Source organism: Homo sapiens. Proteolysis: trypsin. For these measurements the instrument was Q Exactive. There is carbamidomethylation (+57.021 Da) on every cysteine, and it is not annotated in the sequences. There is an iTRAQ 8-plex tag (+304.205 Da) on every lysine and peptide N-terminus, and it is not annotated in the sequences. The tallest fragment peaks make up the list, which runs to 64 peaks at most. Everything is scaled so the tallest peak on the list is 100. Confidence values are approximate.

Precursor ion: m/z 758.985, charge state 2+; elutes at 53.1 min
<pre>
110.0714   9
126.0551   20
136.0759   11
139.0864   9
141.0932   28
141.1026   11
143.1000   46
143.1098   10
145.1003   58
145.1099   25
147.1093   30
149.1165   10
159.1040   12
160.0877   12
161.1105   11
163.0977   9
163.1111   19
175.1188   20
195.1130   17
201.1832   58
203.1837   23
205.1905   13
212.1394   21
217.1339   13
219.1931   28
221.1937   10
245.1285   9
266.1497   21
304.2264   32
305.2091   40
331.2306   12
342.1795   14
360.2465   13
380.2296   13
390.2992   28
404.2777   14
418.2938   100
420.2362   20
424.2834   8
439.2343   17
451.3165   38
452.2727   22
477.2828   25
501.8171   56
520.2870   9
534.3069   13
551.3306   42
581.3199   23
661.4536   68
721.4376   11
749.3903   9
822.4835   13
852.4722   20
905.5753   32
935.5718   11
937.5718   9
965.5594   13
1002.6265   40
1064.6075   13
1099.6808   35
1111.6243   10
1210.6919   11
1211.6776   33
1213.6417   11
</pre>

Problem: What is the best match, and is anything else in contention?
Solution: LPPPFPLK (high)

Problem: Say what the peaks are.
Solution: 418.2938 is b1 | 661.4536 is y3 | 501.8171 is y6++ | 1002.6265 is y6 | 451.3165 is y1 | 1099.6808 is y7 | 905.5753 is y5 | 390.2992 is a1 | 439.2343 is internal PPPF | 342.1795 is internal PPF | 935.5718 is b6-H2O

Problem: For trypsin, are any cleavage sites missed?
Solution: No site was missed.

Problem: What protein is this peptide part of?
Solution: Tryptase beta-2 (TPSB2, P20231), residues 169 to 176 (not unique: other genes encoding it, 1).